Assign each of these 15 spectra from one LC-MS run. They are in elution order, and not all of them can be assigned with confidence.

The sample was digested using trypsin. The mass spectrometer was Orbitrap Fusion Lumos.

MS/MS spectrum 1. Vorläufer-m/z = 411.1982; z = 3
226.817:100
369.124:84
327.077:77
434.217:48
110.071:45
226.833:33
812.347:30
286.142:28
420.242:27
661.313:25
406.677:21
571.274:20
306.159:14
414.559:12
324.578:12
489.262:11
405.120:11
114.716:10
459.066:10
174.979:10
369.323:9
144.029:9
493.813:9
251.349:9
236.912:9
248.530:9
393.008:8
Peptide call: (+304.21)-DSGD(-18.01)HQMR (confidence 0.50); else (+304.21)-DS(-18.01)GDHQMR (confidence 0.40)
Observed mass: 1230.573 Da
Identified fragments (best match): immonium H at 110.07, y4++ at 286.14, y2 at 306.16, y7++ at 406.68, b1 at 420.24, y3 at 434.22, b2-H2O at 489.26, y4 at 571.27, b4 at 661.31, y7 at 812.35

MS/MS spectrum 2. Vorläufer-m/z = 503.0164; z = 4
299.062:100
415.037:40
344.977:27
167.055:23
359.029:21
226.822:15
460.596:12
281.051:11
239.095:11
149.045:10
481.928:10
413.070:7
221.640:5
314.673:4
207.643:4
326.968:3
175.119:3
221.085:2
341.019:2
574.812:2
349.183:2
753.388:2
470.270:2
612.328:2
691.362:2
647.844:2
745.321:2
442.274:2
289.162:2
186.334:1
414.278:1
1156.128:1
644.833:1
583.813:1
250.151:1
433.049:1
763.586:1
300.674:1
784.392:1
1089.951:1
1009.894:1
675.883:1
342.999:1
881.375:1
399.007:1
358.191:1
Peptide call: (+304.21)-HGESQW(+15.99)NK(+304.21)ENR (confidence 0.40)
Observed mass: 2008.036 Da
Identified fragments: y1 at 175.12, b1++ at 221.64, b2++ at 250.15, y2 at 289.16, b3++ at 314.67, b4-H2O++ at 349.18, b4++ at 358.19, a1 at 414.28, b1 at 442.27, y6-H2O++ at 574.81, y6++ at 583.81, y7++ at 647.84, y8++ at 691.36, y10++ at 784.39

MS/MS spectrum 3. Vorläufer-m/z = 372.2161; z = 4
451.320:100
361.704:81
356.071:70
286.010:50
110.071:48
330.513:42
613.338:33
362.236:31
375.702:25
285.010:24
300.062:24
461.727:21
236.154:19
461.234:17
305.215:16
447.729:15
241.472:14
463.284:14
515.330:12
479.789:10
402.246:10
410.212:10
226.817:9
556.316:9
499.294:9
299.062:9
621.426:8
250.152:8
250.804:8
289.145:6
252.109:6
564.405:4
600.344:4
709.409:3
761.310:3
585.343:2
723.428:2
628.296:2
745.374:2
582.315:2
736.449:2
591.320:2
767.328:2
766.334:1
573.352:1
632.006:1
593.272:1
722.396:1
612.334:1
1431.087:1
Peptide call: (+304.21)-GHGGHN(+0.98)GLK(+304.21) (confidence 0.85); else (+304.21)-GHGGHN(+0.98)GIK(+304.21) (confidence 0.10)
Chemical formula: C52[13C]14H106N16[15N]4O18 | Precursor mass error: +0.5 ppm | Observed mass: 1484.835 Da | Order not shown by the fragments: none
Identified fragments (best match): immonium H at 110.07, b2++ at 250.15, b5+++ at 250.80, internal HGG at 252.11, b6+++ at 289.15, cleaved tag at 305.22, b1 at 362.24, b5++ at 375.70, y1 at 451.32, b7++ at 461.73, b2 at 499.29, b3 at 556.32, y2 at 564.41, a4 at 585.34, b4 at 613.34, y3 at 621.43, y4 at 736.45

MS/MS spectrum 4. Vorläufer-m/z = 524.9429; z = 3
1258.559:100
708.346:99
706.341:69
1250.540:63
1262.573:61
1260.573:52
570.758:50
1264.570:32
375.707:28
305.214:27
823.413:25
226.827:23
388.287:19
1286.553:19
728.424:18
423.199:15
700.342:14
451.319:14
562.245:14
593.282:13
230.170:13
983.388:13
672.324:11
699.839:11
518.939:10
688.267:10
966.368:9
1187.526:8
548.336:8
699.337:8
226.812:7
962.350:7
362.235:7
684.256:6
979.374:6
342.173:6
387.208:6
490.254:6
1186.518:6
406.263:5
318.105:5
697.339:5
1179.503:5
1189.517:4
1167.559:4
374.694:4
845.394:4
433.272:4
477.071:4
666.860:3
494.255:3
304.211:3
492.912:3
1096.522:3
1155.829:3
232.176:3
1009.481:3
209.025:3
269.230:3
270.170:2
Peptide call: (+304.21)-TASSGDYNK(+304.21), carrying a sodium ion in place of a proton (+21.982 Da) at an undetermined site (confidence 0.40)
Observed mass: 1571.807 Da
Identified fragments: cleaved tag at 305.21, b1 at 406.26, y1 at 451.32, prec-H2O+++ at 518.94, y2-NH3 at 548.34, y3 at 728.42, b6 at 845.39, y6 at 1009.48, y7 at 1096.52, y8 at 1167.56

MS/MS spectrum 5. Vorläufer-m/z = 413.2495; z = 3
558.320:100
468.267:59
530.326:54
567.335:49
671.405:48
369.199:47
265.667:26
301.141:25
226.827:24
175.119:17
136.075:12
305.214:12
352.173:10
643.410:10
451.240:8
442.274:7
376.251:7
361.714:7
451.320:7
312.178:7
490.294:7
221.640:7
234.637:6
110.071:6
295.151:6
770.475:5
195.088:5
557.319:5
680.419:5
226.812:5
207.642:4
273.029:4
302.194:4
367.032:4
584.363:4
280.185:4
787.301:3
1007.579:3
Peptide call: (+304.21)-N(-17.03)GVIVVGHR (confidence 0.70)
Observed mass: 1236.727 Da
Identified fragments: immonium H at 110.07, y1 at 175.12, internal GH at 195.09, y4++ at 234.64, y2-NH3 at 295.15, cleaved tag at 305.21, y2 at 312.18, y3-NH3 at 352.17, y3 at 369.20, y4-NH3 at 451.24, y4 at 468.27, a3 at 530.33, b3 at 558.32, y5 at 567.34, a4 at 643.41, b4 at 671.41, y6 at 680.42, b5 at 770.48

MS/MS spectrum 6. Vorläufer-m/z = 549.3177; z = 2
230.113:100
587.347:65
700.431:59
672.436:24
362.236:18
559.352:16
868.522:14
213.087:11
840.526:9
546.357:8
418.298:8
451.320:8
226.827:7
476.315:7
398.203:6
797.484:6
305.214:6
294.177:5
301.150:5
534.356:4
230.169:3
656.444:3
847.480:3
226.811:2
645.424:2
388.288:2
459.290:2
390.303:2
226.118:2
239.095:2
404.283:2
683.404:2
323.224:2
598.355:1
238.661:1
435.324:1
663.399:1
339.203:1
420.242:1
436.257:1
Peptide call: (+304.21)-GPQLPAPN (confidence 0.99)
Chemical formula: C43[13C]7H81N11[15N]2O14 | Precursor mass error: +0.6 ppm | Observed mass: 1096.621 Da | Order not shown by the fragments: P7-N8
Identified fragments: y2-NH3 at 213.09, internal PQ at 226.12, y2 at 230.11, y3 at 301.15, cleaved tag at 305.21, internal PQL at 339.20, b1 at 362.24, y4 at 398.20, internal PQLP at 436.26, b2 at 459.29, a3 at 559.35, b3 at 587.35, a4 at 672.44, b4-NH3 at 683.40, b4 at 700.43, b5 at 797.48, a6 at 840.53, b6 at 868.52

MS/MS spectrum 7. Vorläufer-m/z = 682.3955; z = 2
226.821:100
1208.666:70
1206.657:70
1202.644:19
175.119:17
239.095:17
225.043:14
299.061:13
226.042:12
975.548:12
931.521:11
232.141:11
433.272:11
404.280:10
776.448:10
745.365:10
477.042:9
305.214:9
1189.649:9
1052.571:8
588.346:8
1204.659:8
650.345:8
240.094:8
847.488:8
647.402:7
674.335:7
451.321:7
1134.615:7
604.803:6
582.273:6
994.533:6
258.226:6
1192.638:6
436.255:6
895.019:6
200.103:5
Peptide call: (+304.21)-QTLQ(+0.98)AQLTR (confidence 0.99)
Chemical formula: C52[13C]7H103N15[15N]2O19 | Precursor mass error: -2.0 ppm | Observed mass: 1362.776 Da | Order not shown by the fragments: T2-L3, L7-T8
Identified fragments: y1 at 175.12, cleaved tag at 305.21, b1 at 433.27, y5 at 588.35, b3 at 647.40, b4 at 776.45, b5 at 847.49, y8 at 931.52, b6 at 975.55

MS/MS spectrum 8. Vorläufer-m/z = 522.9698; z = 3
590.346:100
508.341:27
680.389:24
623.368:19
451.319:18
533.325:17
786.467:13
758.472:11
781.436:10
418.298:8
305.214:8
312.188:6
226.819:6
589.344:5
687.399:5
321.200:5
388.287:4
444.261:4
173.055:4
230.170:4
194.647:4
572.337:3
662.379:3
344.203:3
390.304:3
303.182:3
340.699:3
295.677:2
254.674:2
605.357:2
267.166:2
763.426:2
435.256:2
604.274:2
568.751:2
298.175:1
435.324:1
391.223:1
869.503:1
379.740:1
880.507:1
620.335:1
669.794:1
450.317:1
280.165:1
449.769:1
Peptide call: (+304.21)-LDGPVTGN(+0.98)GK(+304.21) (confidence 0.99)
Chemical formula: C56[13C]14H117N13[15N]4O22 | Precursor mass error: -2.2 ppm | Observed mass: 1565.888 Da | Order not shown by the fragments: none
Identified fragments: internal DG at 173.06, y2++ at 254.67, internal PVT-H2O at 280.17, internal PVT at 298.18, cleaved tag at 305.21, y3++ at 312.19, y4++ at 340.70, a1 at 390.30, y5++ at 391.22, b1 at 418.30, y1 at 451.32, y2 at 508.34, b2 at 533.33, b3-H2O at 572.34, b3 at 590.35, y3-H2O at 605.36, y3 at 623.37, y4-H2O at 662.38, y4 at 680.39, b4 at 687.40, a5 at 758.47, y5-H2O at 763.43, y5 at 781.44, b5 at 786.47, b6-H2O at 869.50, y6 at 880.51

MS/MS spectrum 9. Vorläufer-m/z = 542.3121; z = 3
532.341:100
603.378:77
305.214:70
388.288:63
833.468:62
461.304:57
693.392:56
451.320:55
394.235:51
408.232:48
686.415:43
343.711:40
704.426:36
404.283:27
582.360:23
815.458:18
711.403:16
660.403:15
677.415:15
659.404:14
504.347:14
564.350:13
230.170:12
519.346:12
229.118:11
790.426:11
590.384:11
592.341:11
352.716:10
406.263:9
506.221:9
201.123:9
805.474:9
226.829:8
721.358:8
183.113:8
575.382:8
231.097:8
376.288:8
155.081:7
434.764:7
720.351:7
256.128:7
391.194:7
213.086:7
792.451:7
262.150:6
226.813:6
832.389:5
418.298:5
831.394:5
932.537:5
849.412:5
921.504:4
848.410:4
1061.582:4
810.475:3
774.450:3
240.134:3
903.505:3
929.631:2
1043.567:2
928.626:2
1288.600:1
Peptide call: (+304.21)-VGAATEVE(-18.01)MK(+304.21) (confidence 0.85)
Chemical formula: C59[13C]14H123N13[15N]4O21S | Precursor mass error: -0.4 ppm | Observed mass: 1623.914 Da | Order not shown by the fragments: none
Identified fragments: internal EV-CO at 201.12, internal TE-H2O at 213.09, internal EV at 229.12, internal TE at 231.10, cleaved tag at 305.21, a1 at 376.29, b1 at 404.28, y1 at 451.32, b2 at 461.30, a3 at 504.35, b3 at 532.34, y2-H2O at 564.35, a4 at 575.38, y2 at 582.36, b4 at 603.38, b5-H2O at 686.42, y3 at 693.39, b5 at 704.43, y4-H2O at 774.45, a6 at 805.47, b6-H2O at 815.46, b6 at 833.47, y5 at 921.50, b7 at 932.54, b8 at 1043.57

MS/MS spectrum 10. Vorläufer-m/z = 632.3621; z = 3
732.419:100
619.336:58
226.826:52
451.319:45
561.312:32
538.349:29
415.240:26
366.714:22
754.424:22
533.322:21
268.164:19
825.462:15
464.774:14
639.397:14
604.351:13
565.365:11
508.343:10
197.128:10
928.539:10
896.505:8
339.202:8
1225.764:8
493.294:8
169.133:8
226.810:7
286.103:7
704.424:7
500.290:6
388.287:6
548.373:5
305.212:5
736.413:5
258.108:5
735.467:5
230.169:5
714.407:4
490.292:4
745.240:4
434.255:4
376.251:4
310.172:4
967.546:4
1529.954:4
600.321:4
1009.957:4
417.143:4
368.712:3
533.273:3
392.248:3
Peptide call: (+304.21)-ANQ(+0.98)LPVAAADTSK(+304.21) (confidence 0.95)
Chemical formula: C70[13C]14H141N17[15N]4O27 | Precursor mass error: -0.6 ppm | Observed mass: 1894.064 Da | Order not shown by the fragments: P5-V6
Identified fragments: internal PV-CO at 169.13, internal PV at 197.13, internal AAD at 258.11, internal PVA at 268.16, cleaved tag at 305.21, internal PVAA at 339.20, y4-H2O++ at 368.71, b1 at 376.25, y1 at 451.32, b2 at 490.29, y2 at 538.35, b3 at 619.34, y3 at 639.40, a4 at 704.42, b4-H2O at 714.41, b4 at 732.42, y4-H2O at 736.41, y4 at 754.42, y5 at 825.46, y6 at 896.51, b6 at 928.54

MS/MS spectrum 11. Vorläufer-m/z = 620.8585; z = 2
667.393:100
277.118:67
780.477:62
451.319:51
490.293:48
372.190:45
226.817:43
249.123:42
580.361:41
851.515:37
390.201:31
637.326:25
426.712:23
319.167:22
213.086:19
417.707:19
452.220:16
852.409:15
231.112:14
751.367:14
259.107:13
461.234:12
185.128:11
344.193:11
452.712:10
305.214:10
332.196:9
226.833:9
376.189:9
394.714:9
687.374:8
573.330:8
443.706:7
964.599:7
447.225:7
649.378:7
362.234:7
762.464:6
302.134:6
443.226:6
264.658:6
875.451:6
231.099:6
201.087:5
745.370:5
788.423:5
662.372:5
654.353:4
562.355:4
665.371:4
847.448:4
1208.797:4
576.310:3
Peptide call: EFLALSEK(+304.21) (confidence 0.99)
Chemical formula: C51[13C]7H94N10[15N]2O17 | Precursor mass error: -0.9 ppm | Observed mass: 1239.702 Da | Order not shown by the fragments: E1-F2
Identified fragments: internal LA at 185.13, a2 at 249.12, b2-H2O at 259.11, b2 at 277.12, cleaved tag at 305.21, internal FLA at 332.20, b3-H2O at 372.19, b3 at 390.20, b4-H2O at 443.23, y1 at 451.32, b4 at 461.23, y2-H2O at 562.36, y2 at 580.36, y3-H2O at 649.38, y3 at 667.39, y4-H2O at 762.46, y4 at 780.48, y5 at 851.52, y6 at 964.60

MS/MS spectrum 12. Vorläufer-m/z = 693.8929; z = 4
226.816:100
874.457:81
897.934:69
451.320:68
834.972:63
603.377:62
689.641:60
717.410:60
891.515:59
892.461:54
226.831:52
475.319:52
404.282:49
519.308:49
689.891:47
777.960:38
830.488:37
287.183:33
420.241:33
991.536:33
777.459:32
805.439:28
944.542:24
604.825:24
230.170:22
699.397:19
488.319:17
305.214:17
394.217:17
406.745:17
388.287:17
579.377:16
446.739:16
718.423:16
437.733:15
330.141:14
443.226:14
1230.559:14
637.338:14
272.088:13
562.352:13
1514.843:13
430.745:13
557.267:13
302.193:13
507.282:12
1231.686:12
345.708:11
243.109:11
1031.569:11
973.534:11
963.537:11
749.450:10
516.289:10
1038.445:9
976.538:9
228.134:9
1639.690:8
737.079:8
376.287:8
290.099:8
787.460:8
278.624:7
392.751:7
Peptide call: (+304.21)-VAQSDSVIN(+0.98)GLK(+304.21)EENQK(+304.21) (confidence 0.85); else (+304.21)-VAQSDSVINGLK(+304.21)EEN(+0.98)QK(+304.21) (confidence 0.10)
Chemical formula: C101[13C]21H205N25[15N]6O40 | Precursor mass error: -2.2 ppm | Observed mass: 2771.542 Da | Order not shown by the fragments: S4-D5, G10-N15
Identified fragments (best match): internal NQ at 243.11, internal SDS-H2O at 272.09, internal SDS at 290.10, cleaved tag at 305.21, a1 at 376.29, b1 at 404.28, y1 at 451.32, b2 at 475.32, y2-NH3 at 562.35, y2 at 579.38, b3 at 603.38, prec-NH3++++ at 689.64, prec-NH3++++ isotope at 689.89, y8++ at 777.46, y8++ isotope at 777.96, b5 at 805.44, y9++ at 834.97, b6-H2O at 874.46, y10++ at 891.52, b6 at 892.46, a7 at 963.54, b7-H2O at 973.53, b7 at 991.54, b14-H2O++ at 1031.57

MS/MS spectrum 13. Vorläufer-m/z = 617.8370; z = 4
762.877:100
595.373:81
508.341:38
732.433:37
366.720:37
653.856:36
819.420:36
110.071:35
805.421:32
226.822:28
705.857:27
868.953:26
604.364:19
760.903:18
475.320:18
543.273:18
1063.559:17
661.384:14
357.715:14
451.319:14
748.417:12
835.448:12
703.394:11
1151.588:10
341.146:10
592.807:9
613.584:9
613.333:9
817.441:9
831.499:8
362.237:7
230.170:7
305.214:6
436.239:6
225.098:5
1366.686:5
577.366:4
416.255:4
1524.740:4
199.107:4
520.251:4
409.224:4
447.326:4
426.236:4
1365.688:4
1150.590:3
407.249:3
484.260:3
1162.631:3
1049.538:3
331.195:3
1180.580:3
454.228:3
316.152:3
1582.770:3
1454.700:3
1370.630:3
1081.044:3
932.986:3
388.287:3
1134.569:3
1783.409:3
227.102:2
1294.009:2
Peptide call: (+304.21)-GIEGSSLDVPENIVHSGK(+304.21) with a sodium ion in place of a proton (+21.982 Da) (unlocalised) (confidence 0.90)
Observed mass: 2467.319 Da
Identified fragments: immonium H at 110.07, internal HS at 225.10, cleaved tag at 305.21, internal SLD at 316.15, y4-H2O++ at 357.72, b1 at 362.24, y4++ at 366.72, y5-H2O++ at 407.25, y5++ at 416.26, y9+++ at 436.24, a2 at 447.33, y1 at 451.32, b2 at 475.32, y2 at 508.34, y3-H2O at 577.37, y3 at 595.37, b3 at 604.36, prec-H2O++++ at 613.33, prec-NH3++++ at 613.58, y9++ at 653.86, b4 at 661.38, y10++ at 703.39, y4 at 732.43, b5 at 748.42, y11++ at 760.90, y12++ at 817.44, y5 at 831.50, b6 at 835.45, y15++ at 932.99, b8 at 1063.56, b9 at 1162.63, b12 at 1524.74

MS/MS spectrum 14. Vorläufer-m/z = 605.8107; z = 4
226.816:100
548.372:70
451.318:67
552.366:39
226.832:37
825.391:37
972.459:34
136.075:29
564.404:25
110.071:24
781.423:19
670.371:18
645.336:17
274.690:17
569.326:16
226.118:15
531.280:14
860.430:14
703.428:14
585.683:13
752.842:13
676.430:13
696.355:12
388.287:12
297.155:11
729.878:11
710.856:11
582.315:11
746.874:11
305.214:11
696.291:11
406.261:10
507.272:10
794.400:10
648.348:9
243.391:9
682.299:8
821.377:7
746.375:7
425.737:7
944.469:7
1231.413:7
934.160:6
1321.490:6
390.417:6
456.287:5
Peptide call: (+304.21)-TYTYEYDELHNLTK(+304.21) with a sodium ion in place of a proton (+21.982 Da); the site is not settled (confidence 0.90)
Observed mass: 2419.214 Da
Identified fragments: immonium H at 110.07, immonium Y at 136.08, cleaved tag at 305.21, b1 at 406.26, y1 at 451.32, y2 at 552.37, b2 at 569.33, y8++ at 648.35, b3 at 670.37, y9++ at 729.88, y10++ at 794.40, b10++ at 821.38, b5-H2O at 944.47

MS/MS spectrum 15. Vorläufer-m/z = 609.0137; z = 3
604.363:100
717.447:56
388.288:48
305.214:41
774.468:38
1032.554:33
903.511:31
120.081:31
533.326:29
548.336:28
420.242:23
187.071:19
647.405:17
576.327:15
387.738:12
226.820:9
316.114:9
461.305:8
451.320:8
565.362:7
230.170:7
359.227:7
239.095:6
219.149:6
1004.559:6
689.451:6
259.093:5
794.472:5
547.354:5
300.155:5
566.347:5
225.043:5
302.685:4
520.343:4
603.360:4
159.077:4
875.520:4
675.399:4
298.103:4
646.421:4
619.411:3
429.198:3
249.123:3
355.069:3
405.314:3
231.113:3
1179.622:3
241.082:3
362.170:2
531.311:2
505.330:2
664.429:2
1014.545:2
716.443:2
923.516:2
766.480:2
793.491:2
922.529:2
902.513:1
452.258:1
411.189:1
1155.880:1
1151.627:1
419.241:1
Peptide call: no reliable match
Observed mass: 1824.019 Da